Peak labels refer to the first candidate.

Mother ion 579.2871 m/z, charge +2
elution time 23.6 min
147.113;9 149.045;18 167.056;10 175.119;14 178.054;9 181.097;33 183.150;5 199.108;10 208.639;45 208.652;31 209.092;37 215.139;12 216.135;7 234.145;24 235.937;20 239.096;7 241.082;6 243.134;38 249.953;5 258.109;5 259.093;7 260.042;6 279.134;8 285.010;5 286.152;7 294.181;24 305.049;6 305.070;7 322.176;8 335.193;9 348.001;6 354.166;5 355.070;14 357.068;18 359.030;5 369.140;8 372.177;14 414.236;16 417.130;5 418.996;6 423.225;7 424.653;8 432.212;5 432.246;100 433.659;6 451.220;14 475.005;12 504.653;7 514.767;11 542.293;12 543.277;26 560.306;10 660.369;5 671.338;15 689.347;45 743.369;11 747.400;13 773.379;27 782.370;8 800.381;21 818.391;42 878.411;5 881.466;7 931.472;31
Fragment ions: [(432.246, "y4"), (689.347, "y6"), (818.391, "y7"), (243.134, "internal LE"), (209.092, "b2-H2O"), (931.472, "y8"), (543.277, "y5-NH3"), (234.145, "y2"), (800.381, "y7-H2O"), (414.236, "y4-H2O"), (671.338, "y6-H2O"), (372.177, "internal LEE"), (451.220, "b4-H2O"), (542.293, "y5-H2O"), (215.139, "internal LE-CO"), (514.767, "y9++"), (199.108, "a2"), (560.306, "y5"), (335.193, "y3"), (147.113, "y1"), (322.176, "b3-H2O"), (259.093, "internal EE"), (216.135, "y2-H2O"), (241.082, "internal EE-H2O"), (354.166, "internal LEE-H2O"), (258.109, "internal EQ")]
Match: EPLEEQPTSK
Estimated probability: 0.99
Mass error: -1.3 ppm
Backbone bonds with an ion: 9 of 9
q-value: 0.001
Organism: Mus musculus
Measured neutral mass: 1156.560 Da
Order not fixed by the main ion series: none

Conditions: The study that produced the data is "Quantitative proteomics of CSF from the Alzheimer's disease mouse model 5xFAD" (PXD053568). Sample: Mus musculus. Sample details: material: cerebrospinal fluid. Proteins were cut into peptides with trypsin. For these measurements the instrument was Q Exactive HF and fragmentation was done by HCD.